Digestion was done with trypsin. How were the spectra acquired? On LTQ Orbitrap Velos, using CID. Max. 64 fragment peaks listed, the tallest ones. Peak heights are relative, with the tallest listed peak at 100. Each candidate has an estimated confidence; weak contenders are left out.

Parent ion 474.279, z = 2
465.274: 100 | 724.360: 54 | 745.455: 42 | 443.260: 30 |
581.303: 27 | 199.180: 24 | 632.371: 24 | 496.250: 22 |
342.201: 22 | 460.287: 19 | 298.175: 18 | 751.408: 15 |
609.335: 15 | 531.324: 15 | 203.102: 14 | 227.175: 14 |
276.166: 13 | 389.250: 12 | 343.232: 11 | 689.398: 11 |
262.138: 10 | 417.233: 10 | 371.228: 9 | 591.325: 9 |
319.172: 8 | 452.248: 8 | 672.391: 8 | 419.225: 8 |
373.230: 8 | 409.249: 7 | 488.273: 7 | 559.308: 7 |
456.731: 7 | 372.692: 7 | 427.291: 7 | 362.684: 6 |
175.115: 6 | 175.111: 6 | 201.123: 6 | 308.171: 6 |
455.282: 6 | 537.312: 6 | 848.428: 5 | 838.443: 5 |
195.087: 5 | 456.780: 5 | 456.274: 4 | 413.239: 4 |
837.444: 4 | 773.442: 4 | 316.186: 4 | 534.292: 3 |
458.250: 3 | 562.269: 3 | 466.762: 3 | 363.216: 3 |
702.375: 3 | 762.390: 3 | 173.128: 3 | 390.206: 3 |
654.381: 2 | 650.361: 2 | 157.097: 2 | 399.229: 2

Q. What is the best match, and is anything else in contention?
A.
- TTLTAAITR (confidence 99%)

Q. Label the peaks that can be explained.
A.
- 465.274: parent-H2O++
- 745.455: y7
- 443.260: y4-NH3
- 632.371: y6
- 460.287: y4
- 298.175: b3-H2O
- 531.324: y5
- 203.102: b2
- 276.166: y2
- 389.250: y3
- 417.233: b4
- 672.391: b7
- 373.230: y7++
- 488.273: b5
- 559.308: b6
- 773.442: b8
- 316.186: b3
- 654.381: b7-H2O

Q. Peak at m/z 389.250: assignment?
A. The identity of the m/z 389.250 peak is y3: the last 3 residues (ITR), charge 1+.

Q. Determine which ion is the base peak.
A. m/z 465.274 is parent-H2O++: the whole peptide after loss of water.